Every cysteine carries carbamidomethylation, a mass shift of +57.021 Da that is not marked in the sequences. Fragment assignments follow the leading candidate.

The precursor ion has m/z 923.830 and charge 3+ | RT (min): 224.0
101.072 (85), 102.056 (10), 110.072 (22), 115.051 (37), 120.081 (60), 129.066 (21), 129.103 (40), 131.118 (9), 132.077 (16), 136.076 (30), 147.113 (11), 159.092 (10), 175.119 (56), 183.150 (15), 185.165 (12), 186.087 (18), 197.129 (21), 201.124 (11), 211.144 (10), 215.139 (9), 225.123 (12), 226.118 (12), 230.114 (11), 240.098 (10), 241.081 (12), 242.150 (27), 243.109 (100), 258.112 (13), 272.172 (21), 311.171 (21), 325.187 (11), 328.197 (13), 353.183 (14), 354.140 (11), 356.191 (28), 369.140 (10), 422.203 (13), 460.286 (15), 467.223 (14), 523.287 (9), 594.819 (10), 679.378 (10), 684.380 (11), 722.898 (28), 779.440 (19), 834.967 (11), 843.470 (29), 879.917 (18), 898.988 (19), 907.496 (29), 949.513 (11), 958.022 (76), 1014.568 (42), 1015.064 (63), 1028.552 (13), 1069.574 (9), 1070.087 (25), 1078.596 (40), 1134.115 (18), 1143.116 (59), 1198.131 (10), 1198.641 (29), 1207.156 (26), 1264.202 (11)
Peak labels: 175.119 is y1, 523.287 is y10++, 679.378 is y13++, 722.898 is y14++, 779.440 is y15++, 843.470 is y16++, 907.496 is y17++, 958.022 is y18++, 1014.568 is y19++, 1078.596 is y20++, 1143.116 is y21++, 1207.156 is y22++, 115.051 is b2, 243.109 is b3, 356.191 is b4, 684.380 is y6-NH3, 1028.552 is y10-NH3, 898.988 is y17-NH3++, 949.513 is y18-NH3++, 1070.087 is y20-NH3++, 1134.115 is y21-H2O++, 1198.131 is y22-H2O++, 1198.641 is y22-NH3++, 467.223 is b5-NH3, 328.197 is a4, 129.066 is internal AG, 186.087 is internal GQ, 197.129 is internal LT-H2O, 201.124 is internal LS, 215.139 is internal LT, 230.114 is internal TQ, 242.150 is internal QL, 101.072 is immonium Q, 102.056 is immonium E, 1015.064 is y19++ iso1
Leading candidate: GGQLQEQLTQQLSQALSSAVAGRLER as its M+1 isotope (90%)
Modifications: none
Calculated monoisotopic mass: 2767.4577 Da
Explained intensity: 69%
From protein: Enhancer of mRNA-decapping protein 4 (EDC4, Q6P2E9)
Residues: 1016-1041
Precursor neutral mass: 2768.468 Da (M+1 peak)
Stretches of unproven order: Q14-L16, S17-E25

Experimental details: The sample is from Homo sapiens. Sample details: material: fibroblast cells; treatment: interleukin 1-beta; extract: nuclear protein fraction; method: data-dependent LC-MS/MS, Q Exactive, label-free. Digestion enzyme: trypsin. Ion dissociation was performed by HCD.